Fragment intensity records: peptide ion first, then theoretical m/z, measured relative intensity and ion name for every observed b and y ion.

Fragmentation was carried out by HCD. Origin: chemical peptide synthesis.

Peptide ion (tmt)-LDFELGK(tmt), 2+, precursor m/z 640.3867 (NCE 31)
343.254 410 b_1+
376.276 140 y_1+
433.297 410 y_2+
458.281 999 b_2+
546.381 440 y_3+
605.350 200 b_3+
675.424 240 y_4+
734.392 410 b_4+
822.492 909 y_5+
847.476 260 b_5+
904.498 100 b_6+
937.519 519 y_6+

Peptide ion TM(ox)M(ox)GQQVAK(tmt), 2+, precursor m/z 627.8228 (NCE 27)
249.090 272 b_2+
376.276 454 y_1+
396.126 91 b_3+
447.313 999 y_2+
453.147 45 b_4+
503.781 363 y_7++
546.381 545 y_3+
577.299 136 y_8++
581.206 182 b_5+
674.440 500 y_4+
709.264 136 b_6+
802.498 91 y_5+
808.333 182 b_7+
859.520 272 y_6+
1006.555 227 y_7+

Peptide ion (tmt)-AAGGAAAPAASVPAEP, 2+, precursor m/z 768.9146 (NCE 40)
116.071 70 y_1+
245.113 30 y_2+
301.207 60 b_1+
316.150 20 y_3+
372.244 50 b_2+
413.203 90 y_4+
429.266 30 b_3+
486.287 70 b_4+
557.324 260 b_5+
628.362 639 b_6+
699.399 999 b_7+
796.451 20 b_8+
867.489 90 b_9+
938.526 80 b_10+
1025.558 90 b_11+

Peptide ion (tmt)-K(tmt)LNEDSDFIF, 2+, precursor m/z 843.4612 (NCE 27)
166.086 10 y_1+
279.170 50 y_2+
529.816 300 b_5++
573.332 30 b_6++
587.428 20 b_1+
630.845 999 b_7++
704.380 969 b_8++
760.922 599 b_9++
1260.684 20 b_7+
1407.752 10 b_8+

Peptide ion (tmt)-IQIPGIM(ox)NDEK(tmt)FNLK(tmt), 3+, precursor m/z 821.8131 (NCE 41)
343.254 440 b_1+
376.276 200 y_1+
471.313 999 b_2+
489.360 90 y_2+
554.368 50 y_5++
584.397 290 b_3+
603.403 90 y_3+
618.889 110 y_6++
676.403 10 y_7++
733.424 30 y_8++
738.471 60 b_5+
750.471 90 y_4+
851.555 30 b_6+
1107.729 10 y_5+
1236.772 10 y_6+

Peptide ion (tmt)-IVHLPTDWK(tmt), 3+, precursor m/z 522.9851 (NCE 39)
281.681 10 y_2++
290.194 420 b_3++
343.254 310 b_1+
346.736 50 b_4++
376.276 360 y_1+
438.245 170 y_5++
442.323 999 b_2+
503.300 20 b_7++
562.355 599 y_2+
579.382 899 b_3+
677.382 320 y_3+
692.466 140 b_4+
778.430 270 y_4+
875.482 210 y_5+

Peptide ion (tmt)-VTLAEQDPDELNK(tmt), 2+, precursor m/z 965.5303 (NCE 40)
329.239 879 b_1+
376.276 629 y_1+
430.286 999 b_2+
490.319 360 y_2+
543.370 629 b_3+
603.403 260 y_3+
614.407 539 b_4+
732.445 330 y_4+
743.450 350 b_5+
847.472 50 y_5+
871.509 130 b_6+
944.525 739 y_6+
986.536 390 b_7+
1059.552 60 y_7+
1187.611 30 y_8+
1198.615 60 b_9+
1327.658 30 b_10+
1387.690 30 y_10+

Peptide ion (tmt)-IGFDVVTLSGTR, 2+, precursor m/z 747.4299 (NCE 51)
175.119 300 y_1+
276.167 30 y_2+
333.188 50 y_3+
343.254 160 b_1+
400.276 150 b_2+
420.220 60 y_4+
533.304 40 y_5+
547.344 90 b_3+
576.306 20 y_11++
634.352 30 y_6+
662.371 999 b_4+
761.440 150 b_5+
832.489 70 y_8+
860.508 40 b_6+